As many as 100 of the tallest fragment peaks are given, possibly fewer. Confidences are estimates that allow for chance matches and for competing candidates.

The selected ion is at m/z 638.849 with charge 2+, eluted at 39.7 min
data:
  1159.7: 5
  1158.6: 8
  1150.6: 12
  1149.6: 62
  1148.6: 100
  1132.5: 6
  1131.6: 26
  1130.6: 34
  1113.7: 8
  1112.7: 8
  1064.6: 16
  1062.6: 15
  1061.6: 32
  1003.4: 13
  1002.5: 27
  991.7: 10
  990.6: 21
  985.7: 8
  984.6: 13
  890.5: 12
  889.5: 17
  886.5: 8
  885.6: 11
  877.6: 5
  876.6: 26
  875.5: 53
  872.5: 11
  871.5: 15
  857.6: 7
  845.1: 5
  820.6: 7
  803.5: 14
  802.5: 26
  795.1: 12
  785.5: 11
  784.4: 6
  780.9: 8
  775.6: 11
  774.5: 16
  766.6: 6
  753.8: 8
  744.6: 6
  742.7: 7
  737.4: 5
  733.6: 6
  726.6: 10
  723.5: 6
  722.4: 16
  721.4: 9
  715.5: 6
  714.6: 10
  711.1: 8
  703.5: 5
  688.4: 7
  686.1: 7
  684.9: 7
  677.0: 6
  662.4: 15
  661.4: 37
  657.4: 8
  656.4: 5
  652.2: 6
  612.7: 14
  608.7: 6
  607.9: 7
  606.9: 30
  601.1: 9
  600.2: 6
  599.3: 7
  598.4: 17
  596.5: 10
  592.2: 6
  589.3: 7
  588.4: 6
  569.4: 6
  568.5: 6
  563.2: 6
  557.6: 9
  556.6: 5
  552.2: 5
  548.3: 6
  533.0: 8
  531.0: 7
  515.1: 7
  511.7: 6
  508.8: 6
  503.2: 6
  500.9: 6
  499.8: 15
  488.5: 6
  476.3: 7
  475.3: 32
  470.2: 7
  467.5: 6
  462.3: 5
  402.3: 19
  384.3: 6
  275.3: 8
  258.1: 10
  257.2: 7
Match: KSADTLWSIQK 99%
Theoretical neutral mass: 1275.6823 Da; Explained intensity: 57%; Bonds covered: 10 of 10; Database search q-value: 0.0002; Observed mass: 1275.683 Da
Annotated peaks: 1148.6 y10 | 1149.6 y10 isotope | 875.5 y7 | 661.4 y5 | 1130.6 b10 | 475.3 y4 | 1061.6 y9 | 1002.5 b9 | 802.5 b7 | 876.6 y7 isotope | 990.6 y8 | 402.3 b4 | 889.5 b8 | 598.4 b6-H2O | 774.5 y6 | 1062.6 y9 isotope | 662.4 y5 isotope | 871.5 b8-H2O | 803.5 b7 isotope | 1003.4 b9 isotope | 984.6 b9-H2O | 890.5 b8 isotope | 785.5 b7-NH3 | 991.7 y8 isotope | 258.1 y2-NH3 | 1113.7 b10-NH3 | 275.3 y2 | 1112.7 b10-H2O | 857.6 y7-H2O | 257.2 y2-H2O | 476.3 y4 isotope | 784.4 b7-H2O | 503.2 b5 | 384.3 b4-H2O | 588.4 a6

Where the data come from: The sample originates from Gallus gallus. Sample details: material: spermatozoa. Digested with trypsin. The peptides were measured on LTQ Orbitrap Velos. MS2 resolution: low (0.5 m/z tolerance).